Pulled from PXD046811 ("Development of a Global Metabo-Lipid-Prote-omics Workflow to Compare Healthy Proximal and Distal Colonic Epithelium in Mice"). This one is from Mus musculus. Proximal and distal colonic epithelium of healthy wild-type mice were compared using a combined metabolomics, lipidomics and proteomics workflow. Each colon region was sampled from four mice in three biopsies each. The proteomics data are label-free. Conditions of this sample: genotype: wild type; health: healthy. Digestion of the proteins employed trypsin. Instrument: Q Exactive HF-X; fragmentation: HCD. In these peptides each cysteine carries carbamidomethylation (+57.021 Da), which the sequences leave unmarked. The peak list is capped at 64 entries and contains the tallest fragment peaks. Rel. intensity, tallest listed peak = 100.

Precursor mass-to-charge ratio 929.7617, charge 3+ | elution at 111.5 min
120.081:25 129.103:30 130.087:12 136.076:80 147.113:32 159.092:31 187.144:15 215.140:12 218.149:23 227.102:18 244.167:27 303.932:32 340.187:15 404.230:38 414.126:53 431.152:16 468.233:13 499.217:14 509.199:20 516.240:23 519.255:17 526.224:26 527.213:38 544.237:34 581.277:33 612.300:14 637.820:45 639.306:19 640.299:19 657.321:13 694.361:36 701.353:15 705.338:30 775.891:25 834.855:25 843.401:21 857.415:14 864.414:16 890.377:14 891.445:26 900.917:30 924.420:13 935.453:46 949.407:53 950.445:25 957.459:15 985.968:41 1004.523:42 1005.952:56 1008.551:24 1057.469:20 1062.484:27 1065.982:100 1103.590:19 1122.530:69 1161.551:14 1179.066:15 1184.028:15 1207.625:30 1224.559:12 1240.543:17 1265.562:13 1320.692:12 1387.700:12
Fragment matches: 147.113 is y1 | 218.149 is y2 | 404.230 is y3 | 519.255 is y4 | 705.338 is y5 | 891.445 is y7 | 1004.523 is y8 | 1103.590 is y9 | 843.401 is y14^2 | 900.917 is y15^2 | 950.445 is y16^2 | 985.968 is y17^2 | 1065.982 is y18^2 | 1122.530 is y19^2 | 1179.066 is y20^2 | 431.152 is b5 | 544.237 is b6 | 657.321 is b7 | 129.103 is y1-H2O | 130.087 is y1-NH3 | 1057.469 is y18-NH3^2 | 414.126 is b5-NH3 | 526.224 is b6-H2O | 527.213 is b6-NH3 | 639.306 is b7-H2O | 640.299 is b7-NH3 | 516.240 is a6 | 159.092 is immonium W
Putative IDs:
  SN[Deamidated]GGNLLCAVDESNDHVLSVWDWAK, 98%
Precursor mass error: +1.0 ppm
Cleavages seen: 15 of 24
Source protein: Echinoderm microtubule-associated protein-like 2 (Eml2, Q7TNG5)
Residues: 170-194
Taxon: Mus musculus